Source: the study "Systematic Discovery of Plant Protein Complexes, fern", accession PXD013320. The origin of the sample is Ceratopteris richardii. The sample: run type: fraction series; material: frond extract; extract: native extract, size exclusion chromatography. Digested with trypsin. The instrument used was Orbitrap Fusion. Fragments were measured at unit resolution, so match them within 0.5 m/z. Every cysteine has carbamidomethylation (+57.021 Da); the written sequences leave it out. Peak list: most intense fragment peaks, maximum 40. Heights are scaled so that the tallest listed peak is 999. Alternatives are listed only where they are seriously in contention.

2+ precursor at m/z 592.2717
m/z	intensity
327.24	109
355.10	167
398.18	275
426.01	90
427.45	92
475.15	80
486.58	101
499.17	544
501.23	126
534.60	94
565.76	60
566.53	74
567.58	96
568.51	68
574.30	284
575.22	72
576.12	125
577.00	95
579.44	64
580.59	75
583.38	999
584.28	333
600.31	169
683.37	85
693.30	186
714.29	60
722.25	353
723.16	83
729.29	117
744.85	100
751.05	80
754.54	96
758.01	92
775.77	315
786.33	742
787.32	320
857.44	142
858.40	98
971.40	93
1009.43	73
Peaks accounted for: y3 +YYR at 501.23, y4 +V at 600.31, y5 +E at 729.29, y6 +G at 786.33, y7 +A at 857.44, y8 +N at 971.40, b3 +DPN at 327.24, b4 +A at 398.18, b7 +GEV at 683.37, b9 +YY at 1009.43, precursor-H2O²⁺ at 583.38, y6 13C at 787.32, y7 13C at 858.40
Suggested sequence: DPNAGEVYYR
Confidence: high
Also possible: none found
Modifications: none; Calculated monoisotopic mass: 1182.5306 Da; Protein: AB hydrolase-1 domain-containing protein (KP509_20G060200, A0A8T2SHV1); Organism: Ceratopteris richardii